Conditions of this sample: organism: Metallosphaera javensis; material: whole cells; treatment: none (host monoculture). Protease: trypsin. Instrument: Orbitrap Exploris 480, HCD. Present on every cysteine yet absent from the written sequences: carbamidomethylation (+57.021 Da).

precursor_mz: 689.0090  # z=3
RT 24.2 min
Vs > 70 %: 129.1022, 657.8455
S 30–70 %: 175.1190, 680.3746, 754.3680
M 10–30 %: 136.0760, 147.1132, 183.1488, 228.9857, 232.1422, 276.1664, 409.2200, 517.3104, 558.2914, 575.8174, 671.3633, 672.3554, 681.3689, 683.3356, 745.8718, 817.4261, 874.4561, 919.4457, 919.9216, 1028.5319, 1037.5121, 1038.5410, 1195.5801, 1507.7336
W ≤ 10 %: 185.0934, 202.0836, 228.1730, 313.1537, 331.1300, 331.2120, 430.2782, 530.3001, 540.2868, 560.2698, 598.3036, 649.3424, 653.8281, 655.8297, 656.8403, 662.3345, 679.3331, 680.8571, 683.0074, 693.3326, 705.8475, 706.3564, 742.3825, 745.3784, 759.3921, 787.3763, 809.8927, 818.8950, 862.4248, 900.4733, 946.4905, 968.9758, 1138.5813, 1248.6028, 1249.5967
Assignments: 175.1190: y1, 232.1422: y2, 331.2120: y3, 430.2782: y4, 517.3104: y5, 680.3746: y6, 817.4261: y7, 409.2200: y7^2, 874.4561: y8, 1037.5121: y9, 1138.5813: y10, 1195.5801: y11, 598.3036: y11^2, 662.3345: y12^2, 705.8475: y13^2, 1507.7336: y14, 754.3680: y14^2, 818.8950: y15^2, 862.4248: y16^2, 919.4457: y17^2, 968.9758: y18^2, 228.1730: b2, 558.2914: b5, 742.3825: b7, 1248.6028: b12, 693.3326: b13^2, 653.8281: y12-NH3^2, 745.3784: y14-H2O^2, 745.8718: y14-NH3^2, 809.8927: y15-H2O^2, 540.2868: b5-H2O, 530.3001: a5, 683.0074: parent-H2O^3, 683.3356: parent-NH3^3, 185.0934: PS internal, 202.0836: NS internal, 313.1537: PSQ internal, 136.0760: imm. Y, 1249.5967: b12 M+1
What it could be:
#1 KVNSEPSQGTYGHYSVVGR (99%)
Matched intensity: 55%; Observed mass: 2064.005 Da